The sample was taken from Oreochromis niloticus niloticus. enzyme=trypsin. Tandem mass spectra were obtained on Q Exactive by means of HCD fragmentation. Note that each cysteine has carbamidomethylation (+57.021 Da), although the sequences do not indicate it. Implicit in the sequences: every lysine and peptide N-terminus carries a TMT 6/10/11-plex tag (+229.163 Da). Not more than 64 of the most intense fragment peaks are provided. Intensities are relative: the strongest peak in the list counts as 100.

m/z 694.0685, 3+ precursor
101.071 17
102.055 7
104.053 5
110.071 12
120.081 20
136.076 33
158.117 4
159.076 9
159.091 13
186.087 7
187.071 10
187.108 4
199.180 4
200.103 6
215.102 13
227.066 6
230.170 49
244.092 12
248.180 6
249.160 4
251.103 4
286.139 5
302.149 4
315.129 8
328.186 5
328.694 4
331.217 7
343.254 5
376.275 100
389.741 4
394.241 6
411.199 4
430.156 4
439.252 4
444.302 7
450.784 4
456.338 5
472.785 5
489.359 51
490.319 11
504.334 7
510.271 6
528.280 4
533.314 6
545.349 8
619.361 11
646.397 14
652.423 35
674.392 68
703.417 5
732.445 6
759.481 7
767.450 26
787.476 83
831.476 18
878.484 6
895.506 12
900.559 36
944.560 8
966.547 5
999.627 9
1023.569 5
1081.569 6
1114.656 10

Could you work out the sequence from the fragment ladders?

For the precursor at m/z 694.0685 in charge state 3+, the neutral mass is 2079.184 Da.

y-ion ladder, read starting at the C-terminus, from H2O plus a proton (19.018):
y1 376.275: +357.257 = K(+229.16)
y2 489.359: +113.084 = L/I
y3 652.423: +163.064 = Y
y4 767.450: +115.027 = D
y5 895.506: +128.056 = Q
y6 966.547: +71.041 = A
y7 1081.569: +115.022 = D
The gap from the last y ion to the whole peptide (MH+) is 998.62, which corresponds to a gap, not read here

b ions in order from the N-terminus, measured from a proton (1.007):
b1 331.217: +330.210 = T with the terminal +229.16
b2 444.302: +113.085 = L/I
b3 545.349: +101.047 = T
b4 674.392: +129.043 = E
b5 787.476: +113.084 = L/I
b6 900.559: +113.083 = L/I
b7 999.627: +99.068 = V
b8 1114.656: +115.029 = D

It matches TLTELIVDAQDYIK, which is 2079.187 Da by calculation. These steps cannot tell L from I.

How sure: near certain
Peak assignments:
ion	m/z
immonium Q	101.07
immonium E	102.06
immonium Y	136.08
int DA-CO	159.08
int DA	187.07
int VD-CO	187.11
int AQ	200.10
int VD	215.10
cleaved tag	230.17
int QD	244.09
int VDA	286.14
int DAQ	315.13
int IVD	328.19
b1	331.22
y1	376.28
int DAQD	430.16
y5-H2O^2	439.25
b2	444.30
y2	489.36
b3	545.35
a4	646.40
y3	652.42
b4	674.39
a5	759.48
y4	767.45
b5	787.48
y5-NH3	878.48
y5	895.51
b6	900.56
y6	966.55
b7	999.63
y7	1081.57
b8	1114.66